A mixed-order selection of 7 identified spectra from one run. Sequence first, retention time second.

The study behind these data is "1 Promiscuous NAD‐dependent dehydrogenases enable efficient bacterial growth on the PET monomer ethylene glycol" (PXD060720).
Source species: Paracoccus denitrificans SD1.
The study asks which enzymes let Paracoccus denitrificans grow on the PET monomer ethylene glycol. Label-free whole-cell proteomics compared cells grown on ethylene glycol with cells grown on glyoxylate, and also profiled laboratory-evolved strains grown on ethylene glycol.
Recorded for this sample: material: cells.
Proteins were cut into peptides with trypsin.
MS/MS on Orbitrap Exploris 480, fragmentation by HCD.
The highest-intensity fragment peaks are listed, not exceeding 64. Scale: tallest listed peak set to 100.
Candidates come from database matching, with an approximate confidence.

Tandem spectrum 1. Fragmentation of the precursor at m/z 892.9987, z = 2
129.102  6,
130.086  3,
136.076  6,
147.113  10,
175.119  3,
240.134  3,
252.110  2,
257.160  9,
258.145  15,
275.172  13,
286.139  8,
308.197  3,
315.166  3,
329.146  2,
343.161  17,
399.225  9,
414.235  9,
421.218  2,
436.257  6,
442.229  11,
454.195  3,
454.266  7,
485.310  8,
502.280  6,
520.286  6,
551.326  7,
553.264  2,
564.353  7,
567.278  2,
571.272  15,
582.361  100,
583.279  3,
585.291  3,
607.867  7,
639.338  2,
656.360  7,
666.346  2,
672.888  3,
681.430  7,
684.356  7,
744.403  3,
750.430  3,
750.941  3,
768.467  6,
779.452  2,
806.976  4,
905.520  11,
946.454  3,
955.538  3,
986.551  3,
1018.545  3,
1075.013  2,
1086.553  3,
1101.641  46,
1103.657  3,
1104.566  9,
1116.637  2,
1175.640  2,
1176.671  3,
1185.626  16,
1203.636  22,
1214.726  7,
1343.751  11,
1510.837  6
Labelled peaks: {"147.113": "y(1)", "275.172": "y(2)", "485.310": "y(4)", "582.361": "y(5)", "681.430": "y(6)", "768.467": "y(7)", "905.520": "y(8)", "1101.641": "y(10)", "551.326": "y(10)++", "1214.726": "y(11)", "607.867": "y(11)++", "750.430": "y(14)++", "806.976": "y(15)++", "286.139": "b(3)", "343.161": "b(4)", "442.229": "b(5)", "571.272": "b(6)", "684.356": "b(7)", "1104.566": "b(11)", "1203.636": "b(12)", "1510.837": "b(15)", "129.102": "y(1)-H2O", "130.086": "y(1)-NH3", "257.160": "y(2)-H2O", "553.264": "b(6)-H2O", "666.346": "b(7)-H2O", "1086.553": "b(11)-H2O", "1185.626": "b(12)-H2O", "258.145": "a(3)", "315.166": "a(4)", "414.235": "a(5)", "656.360": "a(7)", "1175.640": "a(12)", "308.197": "internal-PPI", "399.225": "internal-LGVE", "421.218": "internal-PVHS", "436.257": "internal-PPIQ", "520.286": "internal-PVHSV"}
Proposed sequence: GDLGVELPVHSVPPIQK (99%)
tR = 64.9 min

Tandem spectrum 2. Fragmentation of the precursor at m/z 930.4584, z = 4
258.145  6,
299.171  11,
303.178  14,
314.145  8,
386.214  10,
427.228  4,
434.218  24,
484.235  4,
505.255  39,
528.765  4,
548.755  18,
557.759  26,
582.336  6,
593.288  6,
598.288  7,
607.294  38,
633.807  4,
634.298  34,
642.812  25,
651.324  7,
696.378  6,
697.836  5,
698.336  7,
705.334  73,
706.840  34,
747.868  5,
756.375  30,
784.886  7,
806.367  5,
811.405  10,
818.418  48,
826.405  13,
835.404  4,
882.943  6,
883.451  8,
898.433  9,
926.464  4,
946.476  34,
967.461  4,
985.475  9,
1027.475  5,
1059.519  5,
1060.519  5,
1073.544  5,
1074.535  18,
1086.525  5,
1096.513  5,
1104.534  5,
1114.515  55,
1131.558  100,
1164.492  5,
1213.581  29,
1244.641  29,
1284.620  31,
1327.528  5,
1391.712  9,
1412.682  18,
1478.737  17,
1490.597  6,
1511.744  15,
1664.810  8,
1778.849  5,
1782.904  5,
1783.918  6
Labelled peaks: {"303.178": "y(2)", "434.218": "y(3)", "505.255": "y(4)", "634.298": "y(5)", "705.334": "y(6)", "818.418": "y(7)", "946.476": "y(8)", "1074.535": "y(9)", "1131.558": "y(10)", "1244.641": "y(11)", "1391.712": "y(12)", "1478.737": "y(13)", "1664.810": "y(15)", "1778.849": "y(16)", "1104.534": "y(21)++", "386.214": "b(4)", "582.336": "b(6)", "696.378": "b(7)", "811.405": "b(8)", "898.433": "b(9)", "985.475": "b(10)", "1114.515": "b(11)", "557.759": "b(11)++", "1213.581": "b(12)", "607.294": "b(12)++", "1284.620": "b(13)", "642.812": "b(13)++", "1412.682": "b(14)", "706.840": "b(14)++", "1511.744": "b(15)", "756.375": "b(15)++", "784.886": "b(16)++", "835.404": "b(17)++", "1782.904": "b(18)", "528.765": "y(9)-H2O++", "967.461": "b(10)-H2O", "484.235": "b(10)-H2O++", "548.755": "b(11)-H2O++", "598.288": "b(12)-H2O++", "633.807": "b(13)-H2O++", "697.836": "b(14)-H2O++", "747.868": "b(15)-NH3++", "826.405": "b(17)-H2O++", "882.943": "b(18)-H2O++", "926.464": "b(19)-H2O++", "258.145": "internal-VGT", "299.171": "internal-VAQ", "314.145": "internal-GQQ", "427.228": "internal-IGQQ", "698.336": "b(14)-H2O++ M+1", "883.451": "b(18)-H2O++ M+1", "1783.918": "b(18) M+1"}
Proposed sequence: SAARPVNDSSEVAQVGTISANGESFIGQQIAEAMQR (99%)
tR = 96.3 min

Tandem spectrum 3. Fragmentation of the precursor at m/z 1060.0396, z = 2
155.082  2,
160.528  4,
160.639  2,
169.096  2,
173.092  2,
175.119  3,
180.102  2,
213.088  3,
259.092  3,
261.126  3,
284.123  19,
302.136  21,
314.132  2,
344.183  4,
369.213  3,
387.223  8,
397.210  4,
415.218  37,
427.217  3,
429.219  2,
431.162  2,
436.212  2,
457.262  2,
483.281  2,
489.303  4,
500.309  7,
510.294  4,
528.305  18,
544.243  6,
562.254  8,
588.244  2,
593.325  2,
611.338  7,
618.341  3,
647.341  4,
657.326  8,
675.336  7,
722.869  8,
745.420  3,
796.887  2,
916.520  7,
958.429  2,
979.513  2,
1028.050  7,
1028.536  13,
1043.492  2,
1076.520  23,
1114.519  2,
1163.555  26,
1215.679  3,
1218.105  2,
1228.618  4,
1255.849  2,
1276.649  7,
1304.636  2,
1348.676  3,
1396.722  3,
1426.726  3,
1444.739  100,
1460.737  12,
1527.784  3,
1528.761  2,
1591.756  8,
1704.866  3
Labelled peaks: {"489.303": "y(5)", "618.341": "y(6)", "1076.520": "y(10)", "1163.555": "y(11)", "1276.649": "y(12)", "1444.739": "y(14)", "722.869": "y(14)++", "1591.756": "y(15)", "1704.866": "y(16)", "173.092": "b(2)", "302.136": "b(3)", "415.218": "b(4)", "528.305": "b(5)", "675.336": "b(6)", "1426.726": "y(14)-H2O", "155.082": "b(2)-H2O", "284.123": "b(3)-H2O", "397.210": "b(4)-H2O", "510.294": "b(5)-H2O", "611.338": "b(6)-CH4SO", "657.326": "b(6)-H2O", "387.223": "a(4)", "500.309": "a(5)", "647.341": "a(6)", "169.096": "internal-PA", "259.092": "internal-EE", "261.126": "internal-LM[Oxidation]", "344.183": "internal-TEI", "369.213": "internal-PALS", "429.219": "internal-LM[Oxidation]PA", "457.262": "internal-TEIL"}
Proposed sequence: ATEILM[Oxidation]PALSPTMEEGTLAK (99%)
tR = 75.9 min

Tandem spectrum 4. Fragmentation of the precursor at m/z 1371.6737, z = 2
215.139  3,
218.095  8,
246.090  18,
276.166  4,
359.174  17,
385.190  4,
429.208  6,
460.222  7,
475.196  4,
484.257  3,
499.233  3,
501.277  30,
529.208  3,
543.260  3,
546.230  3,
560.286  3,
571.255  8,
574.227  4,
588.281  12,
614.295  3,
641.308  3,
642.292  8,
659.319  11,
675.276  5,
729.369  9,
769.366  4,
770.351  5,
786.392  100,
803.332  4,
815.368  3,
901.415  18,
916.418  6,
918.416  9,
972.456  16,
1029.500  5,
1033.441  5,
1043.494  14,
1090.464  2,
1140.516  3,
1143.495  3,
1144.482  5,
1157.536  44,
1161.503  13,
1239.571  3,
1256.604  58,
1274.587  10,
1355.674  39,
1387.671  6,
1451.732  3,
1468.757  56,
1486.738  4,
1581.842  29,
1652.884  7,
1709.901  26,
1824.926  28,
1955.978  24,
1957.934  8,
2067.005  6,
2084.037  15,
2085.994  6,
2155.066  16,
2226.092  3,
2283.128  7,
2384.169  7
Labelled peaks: {"276.166": "y(2)", "501.277": "y(4)", "729.369": "y(6)", "786.392": "y(7)", "901.415": "y(8)", "972.456": "y(9)", "1043.494": "y(10)", "1157.536": "y(11)", "1256.604": "y(12)", "1355.674": "y(13)", "1468.757": "y(14)", "1581.842": "y(15)", "1652.884": "y(16)", "1709.901": "y(17)", "1824.926": "y(18)", "1955.978": "y(19)", "2084.037": "y(20)", "2155.066": "y(21)", "2226.092": "y(22)", "2283.128": "y(23)", "2384.169": "y(24)", "246.090": "b(2)", "359.174": "b(3)", "460.222": "b(4)", "588.281": "b(6)", "659.319": "b(7)", "918.416": "b(9)", "1033.441": "b(10)", "1090.464": "b(11)", "1161.503": "b(12)", "1274.587": "b(13)", "1387.671": "b(14)", "1486.738": "b(15)", "1140.516": "y(11)-NH3", "1239.571": "y(12)-NH3", "1451.732": "y(14)-NH3", "2067.005": "y(20)-NH3", "499.233": "b(5)-H2O", "571.255": "b(6)-NH3", "641.308": "b(7)-H2O", "642.292": "b(7)-NH3", "769.366": "b(8)-H2O", "770.351": "b(8)-NH3", "1143.495": "b(12)-H2O", "1144.482": "b(12)-NH3", "218.095": "a(2)", "560.286": "a(6)", "215.139": "internal-IT"}
Proposed sequence: NMITGAAQMDGAILVVNAADGPMPQTR (99%)
tR = 89.6 min

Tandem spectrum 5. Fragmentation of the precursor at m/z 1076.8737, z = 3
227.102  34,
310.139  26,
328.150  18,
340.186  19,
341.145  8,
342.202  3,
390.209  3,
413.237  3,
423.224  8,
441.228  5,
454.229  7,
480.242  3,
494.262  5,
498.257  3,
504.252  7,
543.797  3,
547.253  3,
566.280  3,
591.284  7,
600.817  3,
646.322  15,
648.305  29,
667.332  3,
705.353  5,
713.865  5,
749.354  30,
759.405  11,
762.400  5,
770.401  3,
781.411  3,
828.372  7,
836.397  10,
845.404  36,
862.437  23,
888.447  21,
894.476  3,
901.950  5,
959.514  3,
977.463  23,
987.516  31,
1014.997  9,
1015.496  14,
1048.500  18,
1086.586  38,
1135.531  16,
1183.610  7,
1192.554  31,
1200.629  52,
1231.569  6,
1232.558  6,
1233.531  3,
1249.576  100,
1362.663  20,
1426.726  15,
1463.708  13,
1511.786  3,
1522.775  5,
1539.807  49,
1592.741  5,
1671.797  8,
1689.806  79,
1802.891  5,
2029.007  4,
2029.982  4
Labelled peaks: {"390.209": "y(3)", "504.252": "y(4)", "591.284": "y(5)", "648.305": "y(6)", "749.354": "y(7)", "862.437": "y(8)", "977.463": "y(9)", "1048.500": "y(10)", "1135.531": "y(11)", "1192.554": "y(12)", "1249.576": "y(13)", "1362.663": "y(14)", "1463.708": "y(15)", "1592.741": "y(16)", "1689.806": "y(17)", "845.404": "y(17)++", "1802.891": "y(18)", "901.950": "y(18)++", "1014.997": "y(20)++", "547.253": "b(5)", "646.322": "b(6)", "759.405": "b(7)", "888.447": "b(8)", "987.516": "b(9)", "494.262": "b(9)++", "1086.586": "b(10)", "543.797": "b(10)++", "1200.629": "b(11)", "600.817": "b(11)++", "1426.726": "b(13)", "713.865": "b(13)++", "1539.807": "b(14)", "770.401": "b(14)++", "1231.569": "y(13)-H2O", "1232.558": "y(13)-NH3", "1671.797": "y(17)-H2O", "836.397": "y(17)-H2O++", "1183.610": "b(11)-NH3", "705.353": "b(13)-NH3++", "1522.775": "b(14)-NH3", "227.102": "internal-PE", "310.139": "internal-PET-H2O", "328.150": "internal-PET", "340.186": "internal-PEL", "341.145": "internal-NPE", "342.202": "internal-VLE", "454.229": "internal-NPEL", "498.257": "internal-PETIG", "566.280": "internal-PELPE", "667.332": "internal-PELPET", "1015.496": "y(20)++ M+1"}
Proposed sequence: KASEMVLEVVNPELPETIGGSADLTGSNNTR (99%)
tR = 84.2 min

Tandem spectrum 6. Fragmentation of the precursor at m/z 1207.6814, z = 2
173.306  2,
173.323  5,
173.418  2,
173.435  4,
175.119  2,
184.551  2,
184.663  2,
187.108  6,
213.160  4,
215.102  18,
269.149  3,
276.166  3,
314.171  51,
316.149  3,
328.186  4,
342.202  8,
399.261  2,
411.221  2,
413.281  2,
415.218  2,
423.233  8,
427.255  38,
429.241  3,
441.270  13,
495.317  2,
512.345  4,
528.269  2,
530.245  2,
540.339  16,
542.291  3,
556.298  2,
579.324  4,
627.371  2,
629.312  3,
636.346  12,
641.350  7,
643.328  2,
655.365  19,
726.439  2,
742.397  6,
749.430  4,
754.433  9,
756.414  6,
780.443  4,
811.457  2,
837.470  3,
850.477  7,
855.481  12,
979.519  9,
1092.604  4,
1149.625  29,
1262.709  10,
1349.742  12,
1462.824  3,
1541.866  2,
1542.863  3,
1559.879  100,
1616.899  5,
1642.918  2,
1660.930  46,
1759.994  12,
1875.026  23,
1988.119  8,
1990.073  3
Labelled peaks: {"175.119": "y(1)", "276.166": "y(2)", "423.233": "y(3)", "579.324": "y(5)", "636.346": "y(6)", "749.430": "y(7)", "850.477": "y(8)", "979.519": "y(9)", "1092.604": "y(10)", "1149.625": "y(11)", "1262.709": "y(12)", "1349.742": "y(13)", "1462.824": "y(14)", "1559.879": "y(15)", "780.443": "y(15)++", "1660.930": "y(16)", "1759.994": "y(17)", "1875.026": "y(18)", "1988.119": "y(19)", "215.102": "b(2)", "314.171": "b(3)", "427.255": "b(4)", "540.339": "b(5)", "655.365": "b(6)", "754.433": "b(7)", "855.481": "b(8)", "1541.866": "y(15)-H2O", "1542.863": "y(15)-NH3", "1642.918": "y(16)-H2O", "837.470": "b(8)-H2O", "187.108": "a(2)", "399.261": "a(4)", "512.345": "a(5)", "627.371": "a(6)", "726.439": "a(7)", "213.160": "internal-VL", "316.149": "internal-DVT", "328.186": "internal-LDV", "342.202": "internal-LLD", "441.270": "internal-VLLD"}
Proposed sequence: DVVLLDVTPLSLGIETLGGVFTR (99%)
tR = 117.8 min

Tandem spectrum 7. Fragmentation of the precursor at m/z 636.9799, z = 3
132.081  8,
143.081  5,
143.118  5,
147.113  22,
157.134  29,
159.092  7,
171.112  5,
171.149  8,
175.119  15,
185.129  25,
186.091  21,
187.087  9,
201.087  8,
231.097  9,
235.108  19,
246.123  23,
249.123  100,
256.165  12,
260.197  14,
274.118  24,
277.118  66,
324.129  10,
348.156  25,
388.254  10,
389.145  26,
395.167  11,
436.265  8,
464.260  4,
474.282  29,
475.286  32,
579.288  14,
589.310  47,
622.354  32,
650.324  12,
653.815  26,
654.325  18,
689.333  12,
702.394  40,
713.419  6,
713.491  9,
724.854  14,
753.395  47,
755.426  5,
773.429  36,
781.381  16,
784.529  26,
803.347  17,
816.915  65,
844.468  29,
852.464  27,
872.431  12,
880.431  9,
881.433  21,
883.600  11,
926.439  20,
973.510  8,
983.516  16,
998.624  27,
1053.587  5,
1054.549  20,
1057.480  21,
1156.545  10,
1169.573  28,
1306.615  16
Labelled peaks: {"147.113": "y(1)", "260.197": "y(2)", "388.254": "y(4)", "475.286": "y(5)", "622.354": "y(6)", "753.395": "y(7)", "852.464": "y(8)", "983.516": "y(9)", "1054.549": "y(10)", "1169.573": "y(11)", "1306.615": "y(12)", "653.815": "y(12)++", "689.333": "y(13)++", "724.854": "y(14)++", "816.915": "y(16)++", "881.433": "y(17)++", "277.118": "b(2)", "348.156": "b(3)", "926.439": "b(9)", "1057.480": "b(10)", "1156.545": "b(11)", "872.431": "y(17)-H2O++", "249.123": "a(2)", "143.081": "internal-AA", "157.134": "internal-AL-CO", "185.129": "internal-AL", "201.087": "internal-EA", "235.108": "internal-FS", "256.165": "internal-ALA", "324.129": "internal-AHD", "395.167": "internal-AAHD"}
Proposed sequence: FEALAAHDAMVMFSGALK (99%)
Further peaks fit a co-eluting peptide: SWDVAAGILLVK (2+), giving b(2) 274.118, b(3) 389.145, y(7) 713.491, y(8) 784.529, y(9) 883.600, y(10) 998.624
tR = 92.4 min